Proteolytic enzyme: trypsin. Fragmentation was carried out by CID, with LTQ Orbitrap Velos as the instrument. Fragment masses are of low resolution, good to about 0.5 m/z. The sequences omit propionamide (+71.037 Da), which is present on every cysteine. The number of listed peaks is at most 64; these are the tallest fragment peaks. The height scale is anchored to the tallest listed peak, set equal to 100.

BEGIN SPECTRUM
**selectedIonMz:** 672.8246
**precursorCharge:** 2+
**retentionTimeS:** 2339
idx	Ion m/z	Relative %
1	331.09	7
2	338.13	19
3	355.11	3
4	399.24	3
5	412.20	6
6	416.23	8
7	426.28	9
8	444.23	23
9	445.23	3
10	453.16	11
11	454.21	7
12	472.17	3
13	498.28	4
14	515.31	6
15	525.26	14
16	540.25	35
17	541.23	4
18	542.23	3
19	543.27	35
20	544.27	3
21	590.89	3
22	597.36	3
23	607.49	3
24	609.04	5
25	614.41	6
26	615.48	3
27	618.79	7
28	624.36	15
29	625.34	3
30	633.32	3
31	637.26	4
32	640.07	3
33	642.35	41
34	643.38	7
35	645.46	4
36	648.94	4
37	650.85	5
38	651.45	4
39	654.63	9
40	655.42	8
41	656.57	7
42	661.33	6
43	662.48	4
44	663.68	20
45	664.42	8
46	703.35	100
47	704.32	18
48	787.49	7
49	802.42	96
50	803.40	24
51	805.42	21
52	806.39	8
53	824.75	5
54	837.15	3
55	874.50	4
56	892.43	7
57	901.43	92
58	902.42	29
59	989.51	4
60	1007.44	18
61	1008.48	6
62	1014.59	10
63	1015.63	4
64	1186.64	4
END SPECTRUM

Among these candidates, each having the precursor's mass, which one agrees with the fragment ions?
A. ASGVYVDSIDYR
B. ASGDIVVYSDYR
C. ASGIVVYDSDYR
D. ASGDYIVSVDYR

Chosen: B (ASGDIVVYSDYR). Matched b and y ions: 7 for A, 16 for B, 9 for C and 10 for D.

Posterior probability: 99%
Labelled peaks:
b4 331.09
y2 338.13
a5 416.23
b5-H2O 426.28
b5 444.23
b5 13C 445.23
y3 453.16
a6 515.31
b6-H2O 525.26
y4 540.25
y4 13C 541.23
b6 543.27
b6 13C 544.27
b7-H2O 624.36
b7-H2O 13C 625.34
b7 642.35
b7 13C 643.38
precursor-H2O 2+ 663.68
y5 703.35
y5 13C 704.32
b8-H2O 787.49
y6 802.42
y6 13C 803.40
b8 805.42
b8 13C 806.39
b9-H2O 874.50
b9 892.43
y7 901.43
y7 13C 902.42
b10-H2O 989.51
b10 1007.44
b10 13C 1008.48
y8 1014.59
y8 13C 1015.63
y10 1186.64